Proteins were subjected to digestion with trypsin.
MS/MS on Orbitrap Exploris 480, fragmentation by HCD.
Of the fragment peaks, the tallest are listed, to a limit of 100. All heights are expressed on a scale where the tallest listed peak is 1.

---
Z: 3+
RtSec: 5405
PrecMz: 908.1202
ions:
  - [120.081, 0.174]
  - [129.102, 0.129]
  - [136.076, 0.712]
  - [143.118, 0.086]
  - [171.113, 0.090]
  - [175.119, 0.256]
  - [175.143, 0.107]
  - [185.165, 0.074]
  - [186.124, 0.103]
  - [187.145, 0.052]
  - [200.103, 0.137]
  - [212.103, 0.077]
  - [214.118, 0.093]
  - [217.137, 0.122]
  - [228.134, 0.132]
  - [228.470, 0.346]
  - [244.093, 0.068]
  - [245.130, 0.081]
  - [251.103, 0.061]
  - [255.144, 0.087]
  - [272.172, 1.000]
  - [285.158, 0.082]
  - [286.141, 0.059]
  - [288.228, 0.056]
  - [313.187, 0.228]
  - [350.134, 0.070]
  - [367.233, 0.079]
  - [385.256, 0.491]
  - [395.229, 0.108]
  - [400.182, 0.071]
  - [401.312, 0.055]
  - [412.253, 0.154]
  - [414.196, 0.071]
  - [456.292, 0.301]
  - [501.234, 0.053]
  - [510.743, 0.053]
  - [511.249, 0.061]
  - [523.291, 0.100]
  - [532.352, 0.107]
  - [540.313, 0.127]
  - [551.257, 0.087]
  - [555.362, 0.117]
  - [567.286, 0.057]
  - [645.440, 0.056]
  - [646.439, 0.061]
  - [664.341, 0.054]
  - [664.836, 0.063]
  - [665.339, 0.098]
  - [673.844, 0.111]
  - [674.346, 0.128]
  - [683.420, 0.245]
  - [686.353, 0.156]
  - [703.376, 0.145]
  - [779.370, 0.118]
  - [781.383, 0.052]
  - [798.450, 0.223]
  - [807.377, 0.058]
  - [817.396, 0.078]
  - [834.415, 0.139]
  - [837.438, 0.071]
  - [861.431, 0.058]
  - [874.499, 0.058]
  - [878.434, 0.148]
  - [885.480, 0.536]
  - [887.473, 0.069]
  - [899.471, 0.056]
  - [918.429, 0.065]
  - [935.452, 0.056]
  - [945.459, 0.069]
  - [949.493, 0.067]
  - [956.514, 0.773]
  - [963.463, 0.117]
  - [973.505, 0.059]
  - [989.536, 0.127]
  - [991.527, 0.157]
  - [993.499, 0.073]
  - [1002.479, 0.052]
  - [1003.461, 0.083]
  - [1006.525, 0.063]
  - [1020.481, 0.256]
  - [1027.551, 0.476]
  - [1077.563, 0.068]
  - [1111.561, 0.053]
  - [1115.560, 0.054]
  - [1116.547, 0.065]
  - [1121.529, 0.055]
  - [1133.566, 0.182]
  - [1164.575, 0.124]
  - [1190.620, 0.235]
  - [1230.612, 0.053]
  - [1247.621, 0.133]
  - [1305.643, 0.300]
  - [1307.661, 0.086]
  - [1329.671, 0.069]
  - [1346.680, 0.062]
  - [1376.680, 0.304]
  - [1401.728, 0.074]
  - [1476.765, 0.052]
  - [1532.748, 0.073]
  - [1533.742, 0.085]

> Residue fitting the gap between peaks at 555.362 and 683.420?
The residue matching the gap of 128.058 is glutamine (Q), residue mass 128.059.

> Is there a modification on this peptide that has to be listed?
Modifications to report: none.

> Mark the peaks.
  136.076 immonium Y
  143.118 internal-GL-CO
  171.113 internal-GL
  175.119 y1
  186.124 internal-NV-CO
  200.103 b2
  214.118 internal-NV
  228.134 internal-VQ
  244.093 internal-DQ
  255.144 y2-NH3
  272.172 y2
  285.158 internal-GLN
  286.141 internal-VAD
  313.187 b3
  350.134 internal-ADY
  385.256 y3
  395.229 b4-NH3
  400.182 internal-NVAD
  412.253 b4
  414.196 internal-EGLN
  456.292 y4
  523.291 b5-NH3
  540.313 b5
  555.362 y5
  683.420 y6
  686.353 b6-NH3
  703.376 b6
  798.450 y7
  817.396 b7-NH3
  834.415 b7
  885.480 y8
  956.514 y9
  963.463 b8
  1002.479 b9-H2O
  1003.461 b9-NH3
  1020.481 b9
  1027.551 y10
  1115.560 b10-H2O
  1116.547 b10-NH3
  1133.566 b10
  1190.620 y11
  1305.643 y12
  1346.680 b12
  1376.680 y13
  1532.748 b14
  1533.742 b14 isotope

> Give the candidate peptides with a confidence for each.
QALVQYMEGLNVADYAASDQVALPR
Certainty: very strong
Other contenders: none

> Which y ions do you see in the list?
y1, y2, y3, y4, y5, y6, y7, y8, y9, y10, y11, y12 and y13.

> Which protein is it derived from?
Zinc finger CCCH domain-containing protein 7B (ZC3H7B, Q9UGR2), residues 54 to 78.

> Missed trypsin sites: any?
No, none.